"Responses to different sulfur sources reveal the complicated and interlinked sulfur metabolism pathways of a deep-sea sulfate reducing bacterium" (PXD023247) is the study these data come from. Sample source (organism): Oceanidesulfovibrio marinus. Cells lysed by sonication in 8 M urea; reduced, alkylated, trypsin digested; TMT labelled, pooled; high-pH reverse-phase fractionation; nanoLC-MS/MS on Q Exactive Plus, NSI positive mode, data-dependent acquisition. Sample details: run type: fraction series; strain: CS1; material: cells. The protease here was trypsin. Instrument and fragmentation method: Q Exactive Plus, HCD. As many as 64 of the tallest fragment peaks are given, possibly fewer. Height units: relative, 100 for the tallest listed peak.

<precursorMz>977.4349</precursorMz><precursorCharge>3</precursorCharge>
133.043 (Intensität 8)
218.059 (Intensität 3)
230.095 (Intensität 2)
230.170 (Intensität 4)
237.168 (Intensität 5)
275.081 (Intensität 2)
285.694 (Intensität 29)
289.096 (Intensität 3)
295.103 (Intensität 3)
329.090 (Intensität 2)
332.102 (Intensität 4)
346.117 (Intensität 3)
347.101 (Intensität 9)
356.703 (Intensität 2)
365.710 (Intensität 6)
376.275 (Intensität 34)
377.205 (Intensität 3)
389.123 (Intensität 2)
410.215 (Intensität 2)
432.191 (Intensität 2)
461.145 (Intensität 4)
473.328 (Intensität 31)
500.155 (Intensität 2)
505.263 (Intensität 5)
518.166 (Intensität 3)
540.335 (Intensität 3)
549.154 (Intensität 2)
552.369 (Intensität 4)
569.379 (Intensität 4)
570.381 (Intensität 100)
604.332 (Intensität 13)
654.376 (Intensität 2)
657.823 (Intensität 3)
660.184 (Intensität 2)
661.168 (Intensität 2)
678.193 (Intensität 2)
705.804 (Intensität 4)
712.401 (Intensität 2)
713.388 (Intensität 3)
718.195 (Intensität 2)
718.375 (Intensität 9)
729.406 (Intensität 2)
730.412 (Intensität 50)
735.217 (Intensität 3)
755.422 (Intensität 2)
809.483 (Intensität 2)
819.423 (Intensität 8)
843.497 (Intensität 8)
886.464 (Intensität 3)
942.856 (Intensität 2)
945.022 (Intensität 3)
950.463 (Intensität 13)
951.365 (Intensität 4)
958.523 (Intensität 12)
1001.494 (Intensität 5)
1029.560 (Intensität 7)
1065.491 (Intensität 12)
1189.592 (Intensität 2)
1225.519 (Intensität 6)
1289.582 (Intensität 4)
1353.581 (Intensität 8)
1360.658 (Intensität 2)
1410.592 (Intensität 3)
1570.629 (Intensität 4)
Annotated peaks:
- 133.043: immonium C(cam)
- 218.059: internal-GC(cam)
- 230.170: cleaved tag
- 237.168: y2^2
- 275.081: internal-NC(cam)
- 285.694: y3^2
- 289.096: internal-C(cam)Q
- 332.102: internal-C(cam)GN
- 346.117: internal-C(cam)QG
- 347.101: internal-C(cam)AD
- 365.710: y4^2
- 376.275: y1
- 377.205: b1
- 389.123: internal-GC(cam)GN
- 461.145: internal-DC(cam)QG
- 473.328: y2
- 505.263: b2
- 540.335: b3-CH4SO
- 552.369: y3-H2O
- 570.381: y3
- 604.332: b3
- 654.376: b4-CH4SO
- 712.401: y4-H2O
- 713.388: y4-NH3
- 718.375: b4
- 730.412: y4
- 755.422: b5-CH4SO
- 819.423: b5
- 843.497: y5
- 886.464: b6-CH4SO
- 950.463: b6
- 958.523: y6
- 1001.494: b7-CH4SO
- 1029.560: y7
- 1065.491: b7
- 1189.592: y8
- 1225.519: b8
- 1289.582: b9-CH4SO
- 1353.581: b9
- 1360.658: y10
- 1410.592: b10
- 1570.629: b11
Plausible peptides:
#1 (tmt)-M(ox)QVNTMDC(cam)QGC(cam)GNC(cam)ADIC(cam)PPK(tmt) (confidence 99%)
Formula: C110[13C]8H194N32[15N]2O40S6 | Theoretical neutral mass: 2929.2725 Da | Precursor error: +3.5 ppm | Backbone bonds with an ion: 19 of 20 | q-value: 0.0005 | Source protein: Pyruvate:ferredoxin oxidoreductase (nifJ, A0ABX6NC80) | Protein's organism: Oceanidesulfovibrio marinus